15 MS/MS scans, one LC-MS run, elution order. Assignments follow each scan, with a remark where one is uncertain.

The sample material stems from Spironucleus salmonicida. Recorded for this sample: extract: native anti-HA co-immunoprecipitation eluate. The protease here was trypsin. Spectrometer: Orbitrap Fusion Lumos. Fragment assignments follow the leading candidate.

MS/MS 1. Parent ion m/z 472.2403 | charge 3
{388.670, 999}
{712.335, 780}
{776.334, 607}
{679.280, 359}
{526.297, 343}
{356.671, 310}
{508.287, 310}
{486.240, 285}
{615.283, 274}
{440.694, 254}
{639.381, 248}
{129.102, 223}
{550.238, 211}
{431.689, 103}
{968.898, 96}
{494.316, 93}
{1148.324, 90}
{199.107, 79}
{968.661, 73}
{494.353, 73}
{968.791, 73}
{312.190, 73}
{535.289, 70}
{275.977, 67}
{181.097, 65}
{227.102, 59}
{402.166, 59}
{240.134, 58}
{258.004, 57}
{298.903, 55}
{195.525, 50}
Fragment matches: y4 (550.238); y5 +E (679.280); y6 +P (776.334); y6(2+) (388.670); b5 (526.297); b6 +I (639.381); y4-CH4SO (486.240); y5-CH4SO (615.283); y6-CH4SO (712.335); y6-CH4SO(2+) (356.671); b2-NH3 (240.134); b5-H2O (508.287); int(PT-H2O) (181.097); int(PT) (199.107); int(PE) (227.102); int(PTI) (312.190)
Putative peptide: KQAPTIPEM(ox)NNR
Probability correct: 90%
Molecular formula: C58H99N19O20S | Error: -3.1 ppm | Cleavages seen: 4 of 11 | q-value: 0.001

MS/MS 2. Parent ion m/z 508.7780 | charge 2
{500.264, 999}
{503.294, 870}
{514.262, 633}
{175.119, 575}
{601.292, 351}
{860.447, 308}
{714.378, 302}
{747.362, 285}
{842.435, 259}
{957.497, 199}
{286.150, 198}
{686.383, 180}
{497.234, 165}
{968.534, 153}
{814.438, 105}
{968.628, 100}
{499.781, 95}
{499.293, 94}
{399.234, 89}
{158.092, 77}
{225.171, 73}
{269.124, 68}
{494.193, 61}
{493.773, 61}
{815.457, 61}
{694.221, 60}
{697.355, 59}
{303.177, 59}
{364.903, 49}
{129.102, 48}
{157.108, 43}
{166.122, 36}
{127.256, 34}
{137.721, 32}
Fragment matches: y1 +R (175.119); y2 +Q (303.177); y4 +SL (503.294); y6 +ED (747.362); y7 +I (860.447); b3 +RIE (399.234); b4 +D (514.262); b5 +S (601.292); b6 +L (714.378); b7 +Q (842.435); y1-H2O (157.108); y1-NH3 (158.092); y2-NH3 (286.150); b4-NH3 (497.234); b6-NH3 (697.355); a6 (686.383); a7 (814.438); p-NH3(2+) (500.264)
Putative peptide: RIEDSLQR
Probability correct: 99%
Molecular formula: C41H73N15O15 | Error: +0.4 ppm | Cleavages seen: 7 of 7 | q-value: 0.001

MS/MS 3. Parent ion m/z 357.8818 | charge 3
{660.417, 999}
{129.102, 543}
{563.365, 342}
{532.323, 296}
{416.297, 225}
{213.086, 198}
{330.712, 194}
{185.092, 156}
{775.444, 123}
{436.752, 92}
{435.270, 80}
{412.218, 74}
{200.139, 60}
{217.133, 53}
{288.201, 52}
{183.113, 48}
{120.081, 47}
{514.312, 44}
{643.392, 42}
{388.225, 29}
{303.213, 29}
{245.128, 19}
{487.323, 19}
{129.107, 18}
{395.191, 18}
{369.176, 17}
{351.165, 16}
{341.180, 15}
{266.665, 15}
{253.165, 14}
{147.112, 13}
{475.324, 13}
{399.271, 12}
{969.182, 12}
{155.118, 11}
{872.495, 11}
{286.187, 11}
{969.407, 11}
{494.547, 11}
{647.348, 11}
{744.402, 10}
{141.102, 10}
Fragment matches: y1 +K (147.112); y2 +R (303.213); y3 +L (416.297); y4 +F (563.365); y5 +P (660.417); y5(2+) (330.712); y6 +D (775.444); y6(2+) (388.225); y7 +P (872.495); y7(2+) (436.752); b2 +AK (200.139); b4 +PD (412.218); y1-H2O (129.102); y2-NH3 (286.187); y3-NH3 (399.271); y5-NH3 (643.392); b2-NH3 (183.113); b4-NH3 (395.191); int(PD-CO) (185.092); int(PD) (213.086); int(PF-CO) (217.133); int(PF) (245.128); int(KPD) (341.180); int(PFLR) (514.312); immonium F (120.081)
Putative peptide: AKPDPFLRK
Probability correct: 99%
Molecular formula: C50H82N14O12 | Error: -0.1 ppm | Cleavages seen: 7 of 8 | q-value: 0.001

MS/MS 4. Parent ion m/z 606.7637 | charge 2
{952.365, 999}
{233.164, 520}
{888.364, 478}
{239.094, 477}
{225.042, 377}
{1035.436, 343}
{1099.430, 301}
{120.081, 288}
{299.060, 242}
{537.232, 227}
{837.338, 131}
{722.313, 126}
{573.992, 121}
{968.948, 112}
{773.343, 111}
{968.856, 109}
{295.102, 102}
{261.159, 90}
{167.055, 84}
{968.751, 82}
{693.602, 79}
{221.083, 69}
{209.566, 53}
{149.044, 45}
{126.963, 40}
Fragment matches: y4 (537.232); y6 +NA (722.313); y7 +D (837.338); y8 +D (952.365); y9 +F (1099.430); b2 +IF (261.159); y7-CH4SO (773.343); y8-CH4SO (888.364); y9-CH4SO (1035.436); a2 (233.164); immonium F (120.081)
Putative peptide: IFDDNANM(ox)EK
Probability correct: 99%
Molecular formula: C50H77N13O20S | Error: -0.0 ppm | Cleavages seen: 5 of 9 | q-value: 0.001

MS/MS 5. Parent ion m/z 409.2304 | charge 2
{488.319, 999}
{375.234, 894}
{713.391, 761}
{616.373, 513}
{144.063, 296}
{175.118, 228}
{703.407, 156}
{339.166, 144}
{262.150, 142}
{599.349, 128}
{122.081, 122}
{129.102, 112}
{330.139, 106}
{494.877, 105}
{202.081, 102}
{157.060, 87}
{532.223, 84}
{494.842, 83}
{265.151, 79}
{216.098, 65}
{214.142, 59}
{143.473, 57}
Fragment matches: y1 +R (175.118); y2 +S (262.150); y3 +L (375.234); y4 +L (488.319); y5 +Q (616.373); y6 +S (703.407); b2 +NS (202.081); b3 +Q (330.139); y5-NH3 (599.349); int(SQ) (216.098)
Putative peptide: NSQLLSR
Probability correct: 99%
Molecular formula: C33H60N12O12 | Error: +1.1 ppm | Cleavages seen: 6 of 6 | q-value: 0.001

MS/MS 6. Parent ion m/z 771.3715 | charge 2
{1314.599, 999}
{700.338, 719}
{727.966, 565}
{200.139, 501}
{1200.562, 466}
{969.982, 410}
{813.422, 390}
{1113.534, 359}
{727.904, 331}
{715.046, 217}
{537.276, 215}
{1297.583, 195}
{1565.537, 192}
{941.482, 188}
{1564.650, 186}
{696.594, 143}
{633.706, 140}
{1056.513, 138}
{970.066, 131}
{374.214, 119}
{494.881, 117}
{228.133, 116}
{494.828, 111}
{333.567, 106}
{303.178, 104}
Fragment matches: y2 +QR (303.178); y3 +A (374.214); y4 +Y (537.276); y5 +Y (700.338); y6 +I (813.422); y7 +Q (941.482); y8 +D (1056.513); y9 +G (1113.534); y10 +S (1200.562); y11 +N (1314.599); b2 +NI (228.133); y11-NH3 (1297.583); a2 (200.139)
Putative peptide: NINSGDQIYYAQR
Probability correct: 99%
Molecular formula: C66H100N20O23 | Error: +0.9 ppm | Cleavages seen: 10 of 12 | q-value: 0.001

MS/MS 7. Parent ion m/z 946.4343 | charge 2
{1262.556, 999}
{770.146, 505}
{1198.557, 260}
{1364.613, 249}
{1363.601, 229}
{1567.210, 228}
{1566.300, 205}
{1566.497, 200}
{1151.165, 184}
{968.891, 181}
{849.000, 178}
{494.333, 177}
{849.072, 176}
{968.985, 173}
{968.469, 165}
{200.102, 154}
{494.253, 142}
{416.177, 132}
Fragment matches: y11 (1262.556); y12 +T (1363.601); b2 +AQ (200.102); b4 +TD (416.177); y11-CH4SO (1198.557); y12 13C (1364.613)
Putative peptide: AQTDITPDDVENEM(ox)VAK
Probability correct: 90%
Molecular formula: C77H126N20O33S | Error: +1.2 ppm | Cleavages seen: 4 of 16 | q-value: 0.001

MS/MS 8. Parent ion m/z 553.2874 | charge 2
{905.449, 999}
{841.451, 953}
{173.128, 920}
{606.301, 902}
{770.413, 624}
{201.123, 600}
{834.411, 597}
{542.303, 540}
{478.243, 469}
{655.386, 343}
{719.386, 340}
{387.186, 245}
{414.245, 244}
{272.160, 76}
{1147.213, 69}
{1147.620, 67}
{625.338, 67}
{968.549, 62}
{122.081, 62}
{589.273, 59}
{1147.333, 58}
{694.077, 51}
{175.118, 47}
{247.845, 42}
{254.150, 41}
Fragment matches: y1 +R (175.118); y4 +GM(ox)V (478.243); y5 +Q (606.301); y6 +I (719.386); y7 +D (834.411); y8 +A (905.449); b2 +SL (201.123); b3 +A (272.160); b4 +D (387.186); y4-CH4SO (414.245); y5-CH4SO (542.303); y5-NH3 (589.273); y6-CH4SO (655.386); y7-CH4SO (770.413); y8-CH4SO (841.451); b3-H2O (254.150); a2 (173.128)
Putative peptide: SLADIQGM(ox)VR
Probability correct: 99%
Molecular formula: C45H80N14O16S | Error: +0.5 ppm | Cleavages seen: 6 of 9 | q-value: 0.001

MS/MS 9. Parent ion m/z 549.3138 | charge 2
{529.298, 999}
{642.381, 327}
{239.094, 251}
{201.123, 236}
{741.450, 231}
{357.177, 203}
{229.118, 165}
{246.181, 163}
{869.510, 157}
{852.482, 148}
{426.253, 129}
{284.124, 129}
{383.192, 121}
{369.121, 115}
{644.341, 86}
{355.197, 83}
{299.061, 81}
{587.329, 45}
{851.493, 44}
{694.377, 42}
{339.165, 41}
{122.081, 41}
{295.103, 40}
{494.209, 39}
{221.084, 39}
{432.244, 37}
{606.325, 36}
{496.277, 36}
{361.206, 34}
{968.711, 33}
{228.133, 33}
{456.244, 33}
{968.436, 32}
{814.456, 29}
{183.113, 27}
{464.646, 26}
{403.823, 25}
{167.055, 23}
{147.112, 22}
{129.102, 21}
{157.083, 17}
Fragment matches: y1 +K (147.112); y2 +V (246.181); y3 +D (361.206); y4 +A (432.244); y5 +P (529.298); y6 +I (642.381); y7 +V (741.450); y8 +Q (869.510); b2 +VE (229.118); b3 +Q (357.177); b4 +V (456.244); y1-H2O (129.102); y8-H2O (851.493); y8-NH3 (852.482); y8-H2O(2+) (426.253); b3-H2O (339.165); a2 (201.123); int(QV) (228.133); int(PAD) (284.124); int(PADV) (383.192)
Putative peptide: VEQVIPADVK
Probability correct: 99%
Molecular formula: C49H84N12O16 | Error: +0.2 ppm | Cleavages seen: 8 of 9 | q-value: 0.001

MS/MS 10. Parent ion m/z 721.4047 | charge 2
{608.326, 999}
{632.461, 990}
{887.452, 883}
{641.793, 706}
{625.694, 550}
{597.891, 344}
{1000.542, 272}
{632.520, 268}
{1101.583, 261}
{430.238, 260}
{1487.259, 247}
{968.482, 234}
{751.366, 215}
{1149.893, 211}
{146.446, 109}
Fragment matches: y4 (430.238); y8 (887.452); y9 +L (1000.542); y10 +T (1101.583)
Putative peptide: LVQTLTEQVPSAR
Probability correct: 90%
Molecular formula: C62H108N18O21 | Error: +0.8 ppm | Cleavages seen: 4 of 12 | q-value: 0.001

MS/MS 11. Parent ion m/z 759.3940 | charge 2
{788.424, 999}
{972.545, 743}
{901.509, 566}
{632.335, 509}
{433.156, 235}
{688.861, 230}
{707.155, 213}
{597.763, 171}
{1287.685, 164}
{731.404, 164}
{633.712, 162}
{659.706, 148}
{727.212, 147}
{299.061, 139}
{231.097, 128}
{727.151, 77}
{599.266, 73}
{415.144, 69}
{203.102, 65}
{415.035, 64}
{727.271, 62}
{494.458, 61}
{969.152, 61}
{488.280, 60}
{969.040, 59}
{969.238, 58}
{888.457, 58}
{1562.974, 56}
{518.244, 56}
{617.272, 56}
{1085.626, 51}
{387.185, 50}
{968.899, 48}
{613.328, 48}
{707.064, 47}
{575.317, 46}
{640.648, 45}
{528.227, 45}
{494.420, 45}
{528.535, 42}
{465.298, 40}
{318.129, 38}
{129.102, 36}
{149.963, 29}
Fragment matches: y6 (488.280); y7 +S (575.317); y8 +G (632.335); y9 +V (731.404); y10 +G (788.424); y11 +L (901.509); y12 +A (972.545); y13 +I (1085.626); y15 +SD (1287.685); b2 +TE (231.097); b3 +S (318.129); b4 +D (433.156); b6 +IA (617.272); y1-H2O (129.102); b4-H2O (415.144); b5-H2O (528.227); b6-H2O (599.266); a2 (203.102); int(SDIA) (387.185)
Putative peptide: TESDIALGVGSGGAGVK
Probability correct: 99%
Molecular formula: C63H108N18O25 | Error: +0.1 ppm | Cleavages seen: 10 of 16 | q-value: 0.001

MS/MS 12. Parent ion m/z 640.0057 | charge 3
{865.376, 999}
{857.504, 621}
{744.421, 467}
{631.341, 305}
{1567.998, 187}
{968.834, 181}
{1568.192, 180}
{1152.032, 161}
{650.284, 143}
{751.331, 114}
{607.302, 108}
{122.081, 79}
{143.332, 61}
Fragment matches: y6 (631.341); y7 +L (744.421); y8 +I (857.504); b5 (650.284); b6 +T (751.331); b7 +N (865.376)
Putative peptide: YRNTDTNPVILSVNSPK
Probability correct: 90%
Molecular formula: C83H136N24O28 | Error: -0.2 ppm | Cleavages seen: 6 of 16 | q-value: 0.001

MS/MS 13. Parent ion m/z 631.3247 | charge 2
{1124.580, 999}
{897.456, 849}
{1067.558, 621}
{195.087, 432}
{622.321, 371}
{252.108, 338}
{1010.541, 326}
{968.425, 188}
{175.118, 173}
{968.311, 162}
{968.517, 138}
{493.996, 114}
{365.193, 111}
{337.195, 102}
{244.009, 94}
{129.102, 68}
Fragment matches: y1 +R (175.118); y8 (897.456); y9 +I (1010.541); y10 +G (1067.558); y11 +G (1124.580); b2 +HG (195.087); b3 +G (252.108); b4 +I (365.193); a4 (337.195); p-H2O(2+) (622.321)
Putative peptide: HGGIGAYANFVR
Probability correct: 90%
Molecular formula: C57H84N18O15 | Error: -1.2 ppm | Cleavages seen: 5 of 11 | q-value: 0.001

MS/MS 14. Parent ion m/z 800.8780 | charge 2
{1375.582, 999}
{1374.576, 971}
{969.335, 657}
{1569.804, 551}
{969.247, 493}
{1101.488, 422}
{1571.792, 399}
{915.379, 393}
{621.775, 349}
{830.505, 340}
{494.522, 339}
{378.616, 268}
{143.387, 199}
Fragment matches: y7 (915.379); y9 +SV (1101.488); y12 +SGE (1374.576); y12 13C (1375.582)
Putative peptide: LISGESVYEFDGER
Probability correct: 60%

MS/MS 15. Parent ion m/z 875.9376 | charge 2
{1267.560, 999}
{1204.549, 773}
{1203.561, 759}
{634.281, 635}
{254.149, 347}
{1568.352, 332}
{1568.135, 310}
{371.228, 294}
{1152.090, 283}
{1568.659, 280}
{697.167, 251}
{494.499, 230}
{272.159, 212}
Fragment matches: y11 (1267.560); y11(2+) (634.281); b3 +ASL (272.159); b4 +V (371.228); y11-CH4SO (1203.561); b3-H2O (254.149)
Putative peptide: ASLVLPEEYEGGAIM(ox)R
Probability correct: 60%